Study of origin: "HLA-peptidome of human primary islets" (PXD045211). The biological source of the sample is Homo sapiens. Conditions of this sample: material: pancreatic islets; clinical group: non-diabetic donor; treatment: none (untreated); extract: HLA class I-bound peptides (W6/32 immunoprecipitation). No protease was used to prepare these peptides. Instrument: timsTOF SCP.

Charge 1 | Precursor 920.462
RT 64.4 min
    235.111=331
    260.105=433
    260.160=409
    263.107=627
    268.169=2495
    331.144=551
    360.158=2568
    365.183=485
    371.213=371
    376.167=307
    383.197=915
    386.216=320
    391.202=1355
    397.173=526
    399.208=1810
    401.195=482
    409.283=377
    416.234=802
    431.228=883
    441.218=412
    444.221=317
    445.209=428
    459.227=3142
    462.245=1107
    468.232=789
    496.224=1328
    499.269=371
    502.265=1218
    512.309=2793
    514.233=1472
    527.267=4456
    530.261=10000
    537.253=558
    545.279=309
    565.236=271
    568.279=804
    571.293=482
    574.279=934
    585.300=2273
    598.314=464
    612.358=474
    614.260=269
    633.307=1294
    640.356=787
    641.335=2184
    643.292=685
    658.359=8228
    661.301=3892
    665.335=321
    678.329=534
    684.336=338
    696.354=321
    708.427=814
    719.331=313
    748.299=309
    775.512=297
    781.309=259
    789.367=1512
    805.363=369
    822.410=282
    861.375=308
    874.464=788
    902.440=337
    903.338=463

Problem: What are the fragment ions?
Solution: y2+ +QI 260.160, y3+ +M 391.202, y4+ +A 462.245, y6+ +PV 658.359, b2+ +DF 263.107, b3+ +P 360.158, b4+ +V 459.227, b5+ +A 530.261, b6+ +M 661.301, b7+ +Q 789.367, y4-NH3+ 445.209, y6-NH3+ 641.335, b4-H2O+ 441.218, b6-H2O+ 643.292, a2+ 235.111, a4+ 431.228, a5+ 502.265, a6+ 633.307, precursor-H2O+ 902.440, int. MQ 260.105, int. PVA 268.169, int. AMQ 331.144, int. PVAM 399.208, int. PVAMQ 527.267

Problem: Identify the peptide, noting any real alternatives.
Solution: DFPVAMQI [0.99]

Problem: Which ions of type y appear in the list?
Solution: y2, y3, y4 and y6.